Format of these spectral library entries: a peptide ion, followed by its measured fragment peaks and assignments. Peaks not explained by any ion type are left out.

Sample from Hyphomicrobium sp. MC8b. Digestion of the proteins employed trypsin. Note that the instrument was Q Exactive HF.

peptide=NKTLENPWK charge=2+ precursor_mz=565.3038
84.08/56 imm(K-NH3)
86.10/12 imm(L/I)
87.06/4 a1
129.10/100 y1-H2O
130.09/14 y1-NH3
147.11/19 y1
159.09/17 imm(W)
225.13/3 b2-H2O
226.12/29 b2-NH3
243.15/22 b2
327.16/4 b3-NH3
333.19/14 y2
344.19/5 b3
430.24/49 y3
527.26/3 y4-NH3
544.29/10 y4
673.33/4 y5
683.34/5 b6-NH3
700.36/4 b6
786.41/15 y6
887.46/26 y7
Conf.: confident, 99%

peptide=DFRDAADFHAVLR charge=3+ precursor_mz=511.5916
110.07/100 imm(H)
120.08/60 imm(F)
158.09/11 y1-NH3
175.12/53 y1
209.10/11 int(HA)
271.18/12 y2-NH3
285.13/13 int(FH)
288.20/8 y2
298.19/34 y5 2+
387.27/23 y3
458.31/82 y4
595.37/15 y5
676.31/37 b6
791.33/62 b7
938.40/11 b8
Conf.: confident, 99%

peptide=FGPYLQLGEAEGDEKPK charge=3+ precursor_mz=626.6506
129.10/100 y1-H2O
136.08/45 imm(Y)
147.11/11 y1
226.16/7 y2-H2O
242.15/12 y4-H2O 2+
244.17/49 y2
258.11/8 int(GEA)
318.14/18 int(GPY)
372.26/7 y3
374.21/7 int(PYL)
437.22/21 y8 2+
501.30/22 y4
673.35/38 y6
802.40/12 y7
873.43/29 y8
1059.48/31 y10
1172.57/8 y11
Conf.: confident, 99%

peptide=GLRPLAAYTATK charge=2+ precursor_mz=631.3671
112.09/9 imm(R-NH3)
129.10/100 y1-H2O
130.09/34 y1-NH3
136.08/55 imm(Y)
143.12/11 a2
147.11/43 y1
171.11/9 b2
173.09/9 int(TA)
183.15/11 int(PL-CO)
211.14/4 int(PL)
230.15/13 y2-H2O
248.16/41 y2
282.18/4 int(PLA)
319.20/15 y3
327.21/22 b3
340.21/4 b7 2+
420.24/7 y4
463.27/4 b9-H2O 2+
472.27/3 b9 2+
537.35/3 b5
608.39/15 b6
622.36/4 prec-H2O 2+
651.43/8 a7
679.42/45 b7
814.49/17 a8
842.49/29 b8
915.54/15 a9
925.53/18 b9-H2O
935.51/8 y9
943.54/17 b9
986.58/39 a10
1014.57/21 b10
1097.61/4 b11-H2O
Conf.: confident, 99%

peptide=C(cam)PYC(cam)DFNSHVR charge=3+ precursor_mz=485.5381
110.07/21 imm(H)
120.08/50 imm(F)
133.04/21 a1
136.08/100 imm(Y)
158.09/4 y1-NH3
175.12/36 y1
225.10/4 int(SH)
233.13/14 int(PY-CO)
261.12/5 int(PY)
274.19/14 y2
276.07/11 int(C(cam)D)
371.19/4 y6-H2O 2+
411.25/5 y3
421.15/13 b3
498.28/16 y4
612.32/13 y5
759.39/7 y6
874.42/12 y7
Conf.: confident, 99%